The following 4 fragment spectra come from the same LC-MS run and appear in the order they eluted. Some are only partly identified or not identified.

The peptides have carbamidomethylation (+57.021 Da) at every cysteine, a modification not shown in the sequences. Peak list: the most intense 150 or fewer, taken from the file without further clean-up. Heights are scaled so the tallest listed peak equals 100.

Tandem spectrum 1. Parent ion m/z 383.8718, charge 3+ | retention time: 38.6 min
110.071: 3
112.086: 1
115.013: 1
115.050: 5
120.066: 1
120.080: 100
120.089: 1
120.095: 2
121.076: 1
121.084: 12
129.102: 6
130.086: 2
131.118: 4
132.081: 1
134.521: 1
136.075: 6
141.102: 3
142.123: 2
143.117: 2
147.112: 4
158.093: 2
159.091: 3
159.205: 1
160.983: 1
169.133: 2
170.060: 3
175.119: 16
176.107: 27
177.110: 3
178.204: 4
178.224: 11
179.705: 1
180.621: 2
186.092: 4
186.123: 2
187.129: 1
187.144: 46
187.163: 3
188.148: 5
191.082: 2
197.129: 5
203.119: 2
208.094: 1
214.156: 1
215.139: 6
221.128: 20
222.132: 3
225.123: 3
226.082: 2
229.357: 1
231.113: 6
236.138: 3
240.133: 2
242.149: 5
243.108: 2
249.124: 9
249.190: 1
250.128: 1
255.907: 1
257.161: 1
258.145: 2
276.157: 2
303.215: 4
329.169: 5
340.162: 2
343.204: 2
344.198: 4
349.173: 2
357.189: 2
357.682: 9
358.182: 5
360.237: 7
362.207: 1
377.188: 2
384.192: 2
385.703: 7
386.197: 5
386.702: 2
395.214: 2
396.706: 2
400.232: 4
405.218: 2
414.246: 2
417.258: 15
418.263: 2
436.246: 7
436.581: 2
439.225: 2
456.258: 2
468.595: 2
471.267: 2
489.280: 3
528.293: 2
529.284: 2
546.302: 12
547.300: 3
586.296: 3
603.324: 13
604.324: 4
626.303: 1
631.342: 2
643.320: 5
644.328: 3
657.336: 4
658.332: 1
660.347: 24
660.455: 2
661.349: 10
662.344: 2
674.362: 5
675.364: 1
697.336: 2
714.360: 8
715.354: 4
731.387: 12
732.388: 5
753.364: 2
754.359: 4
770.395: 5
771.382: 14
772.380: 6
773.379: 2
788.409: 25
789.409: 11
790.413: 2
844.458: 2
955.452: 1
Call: FTIQNEK[GG]R
Conf.: confident
Chemical formula: C49H80N16O16
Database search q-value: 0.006
Stretches of unproven order: F1-T2
Annotated peaks: {"175.119": "y1", "417.258": "y2", "546.302": "y3", "660.347": "y4", "788.409": "y5", "249.124": "b2", "362.207": "b3", "158.093": "y1-17", "400.232": "y2-17", "528.293": "y3-18", "529.284": "y3-17", "643.320": "y4-17", "770.395": "y5-18", "771.382": "y5-17", "385.703": "y5-18^2+", "386.197": "y5-17^2+", "231.113": "b2-18", "344.198": "b3-18", "586.296": "b5-18", "715.354": "b6-18", "221.128": "a2", "187.144": "TI-28 internal", "197.129": "TI-18 internal", "214.156": "IQ-28 internal", "215.139": "TI internal", "242.149": "IQ internal", "243.108": "QN internal", "112.086": "Imm-R-17", "120.080": "Imm-F", "188.148": "TI-28 internal iso1", "222.132": "a2 iso1", "250.128": "b2 iso1", "386.702": "y5-17^2+ iso1", "418.263": "y2 iso1", "547.300": "y3 iso1", "644.328": "y4-17 iso1", "661.349": "y4 iso1", "772.380": "y5-17 iso1", "773.379": "y5-17 iso2", "789.409": "y5 iso1", "790.413": "y5 iso2"}

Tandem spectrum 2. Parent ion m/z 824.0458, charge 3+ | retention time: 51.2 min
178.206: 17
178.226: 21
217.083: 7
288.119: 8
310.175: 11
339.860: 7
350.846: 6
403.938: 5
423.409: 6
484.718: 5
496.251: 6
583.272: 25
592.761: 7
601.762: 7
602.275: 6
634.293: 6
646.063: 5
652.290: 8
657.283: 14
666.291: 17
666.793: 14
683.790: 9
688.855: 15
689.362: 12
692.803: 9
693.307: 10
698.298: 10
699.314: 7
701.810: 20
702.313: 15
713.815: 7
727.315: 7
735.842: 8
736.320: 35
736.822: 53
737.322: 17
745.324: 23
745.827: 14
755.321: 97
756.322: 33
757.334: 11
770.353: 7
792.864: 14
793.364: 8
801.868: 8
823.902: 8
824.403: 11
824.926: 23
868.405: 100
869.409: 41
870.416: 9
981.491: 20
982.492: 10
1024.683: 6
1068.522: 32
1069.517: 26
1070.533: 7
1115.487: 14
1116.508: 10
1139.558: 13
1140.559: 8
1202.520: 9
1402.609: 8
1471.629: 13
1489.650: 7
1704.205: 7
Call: TSK[GG]THTDTESEASILGDSGEYK
Conf.: fairly confident
Chemical formula: C101H160N28O44
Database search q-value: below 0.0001
Stretches of unproven order: T1-E9, S18-E20, Y21-K22
Annotated peaks: {"310.175": "y2", "583.272": "y5", "698.298": "y6", "755.321": "y7", "868.405": "y8", "981.491": "y9", "1068.522": "y10", "1139.558": "y11", "1115.487": "b9", "1202.520": "b10", "601.762": "b10^2+", "666.291": "b11^2+", "1402.609": "b12", "701.810": "b12^2+", "1489.650": "b13", "745.324": "b13^2+", "801.868": "b14^2+", "592.761": "b10-18^2+", "657.283": "b11-18^2+", "692.803": "b12-18^2+", "1471.629": "b13-18", "736.320": "b13-18^2+", "792.864": "b14-18^2+", "217.083": "TD internal", "288.119": "SEA internal", "666.793": "b11^2+ iso1", "693.307": "b12-18^2+ iso1", "702.313": "b12^2+ iso1", "736.822": "b13-18^2+ iso1", "737.322": "b13-18^2+ iso2", "745.827": "b13^2+ iso1", "756.322": "y7 iso1", "793.364": "b14-18^2+ iso1", "869.409": "y8 iso1", "870.416": "y8 iso2", "982.492": "y9 iso1", "1069.517": "y10 iso1", "1140.559": "y11 iso1"}

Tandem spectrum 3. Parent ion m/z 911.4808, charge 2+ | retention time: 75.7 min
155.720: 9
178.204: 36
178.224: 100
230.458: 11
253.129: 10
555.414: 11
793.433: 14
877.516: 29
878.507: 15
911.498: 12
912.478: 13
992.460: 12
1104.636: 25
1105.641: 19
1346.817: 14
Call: MSQEK[GG]QVTVLELFR
Conf.: tentative
Annotated peaks: {"877.516": "y7", "1104.636": "y9", "793.433": "y12-18^2+", "1105.641": "y9 iso1"}

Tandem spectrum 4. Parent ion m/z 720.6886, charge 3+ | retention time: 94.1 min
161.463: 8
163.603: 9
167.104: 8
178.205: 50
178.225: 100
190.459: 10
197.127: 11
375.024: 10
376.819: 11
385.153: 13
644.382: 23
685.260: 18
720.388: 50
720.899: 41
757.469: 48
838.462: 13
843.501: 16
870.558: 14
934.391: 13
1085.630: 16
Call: [Gln->pyro-Glu]-QLCDNAGFDATNILNK[GG]LR
Conf.: fairly confident
Chemical formula: C91H146N28O31S
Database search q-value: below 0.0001
Stretches of unproven order: Q1-C3, D4-A6, G7-A10, T11-N12, N15-R18
Annotated peaks: {"644.382": "y4", "757.469": "y5", "870.558": "y6", "1085.630": "y8", "385.153": "b3", "685.260": "b6", "197.127": "a2"}

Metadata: The material is from Homo sapiens. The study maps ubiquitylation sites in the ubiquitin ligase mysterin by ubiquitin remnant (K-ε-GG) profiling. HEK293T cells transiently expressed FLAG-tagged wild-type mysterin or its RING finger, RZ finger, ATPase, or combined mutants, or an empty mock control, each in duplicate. HEK293T lysates trypsin-digested; K-ε-GG ubiquitin remnant peptides enriched (PTMScan kit); EASY-nLC 1200 C18 120-min gradient; Orbitrap Fusion Lumos DDA, HCD 30%. Sample conditions: strain: HEK293T; material: cells; genotype: mysterin RZ finger mutant (H4509A) overexpression; extract: K-ε-GG ubiquitin remnant peptide enrichment. Protease: trypsin. The fragmentation method was HCD, and the measurements were made on Orbitrap Fusion Lumos.